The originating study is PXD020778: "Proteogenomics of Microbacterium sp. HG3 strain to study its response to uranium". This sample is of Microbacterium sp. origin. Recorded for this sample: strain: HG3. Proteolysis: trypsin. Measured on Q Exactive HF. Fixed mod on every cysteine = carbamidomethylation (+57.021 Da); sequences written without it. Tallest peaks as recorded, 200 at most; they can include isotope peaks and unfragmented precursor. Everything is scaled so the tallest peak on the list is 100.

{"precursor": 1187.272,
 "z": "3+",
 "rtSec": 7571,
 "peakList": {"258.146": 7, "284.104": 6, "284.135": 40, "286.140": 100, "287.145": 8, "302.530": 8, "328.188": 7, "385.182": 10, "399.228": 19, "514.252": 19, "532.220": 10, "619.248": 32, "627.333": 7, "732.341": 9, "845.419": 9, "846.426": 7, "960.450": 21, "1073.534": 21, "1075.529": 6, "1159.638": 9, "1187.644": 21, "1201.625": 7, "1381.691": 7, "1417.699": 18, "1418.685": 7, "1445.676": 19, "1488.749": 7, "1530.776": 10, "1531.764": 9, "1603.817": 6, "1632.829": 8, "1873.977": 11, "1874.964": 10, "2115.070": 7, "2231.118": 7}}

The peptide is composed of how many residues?
Its length is 32 residues.

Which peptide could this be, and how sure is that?
DAVIDLGYVERGELTLEQLDEKLDLLSM(+15.99)THAG
ID confidence: 99%

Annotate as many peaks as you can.
284.135 -> y3 | 385.182 -> y4 | 532.220 -> y5 | 619.248 -> y6 | 732.341 -> y7 | 845.419 -> y8 | 960.450 -> y9 | 1073.534 -> y10 | 1201.625 -> y11 | 1445.676 -> y13 | 286.140 -> b3 | 399.228 -> b4 | 514.252 -> b5 | 627.333 -> b6 | 1075.529 -> b10 | 1417.699 -> b13 | 1530.776 -> b14 | 1873.977 -> b17 | 2115.070 -> b19 | 1381.691 -> y13-CH4SO | 258.146 -> a3 | 328.188 -> internal VID | 287.145 -> b3 M+1 | 846.426 -> y8 M+1 | 1874.964 -> b17 M+1

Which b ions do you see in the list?
b3, b4, b5, b6, b10, b13, b14, b17 and b19.

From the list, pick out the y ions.
y3, y4, y5, y6, y7, y8, y9, y10, y11 and y13.

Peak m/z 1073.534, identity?
m/z 1073.534 is y10: the last 10 residues (LDLLSMTHAG), charge 1+.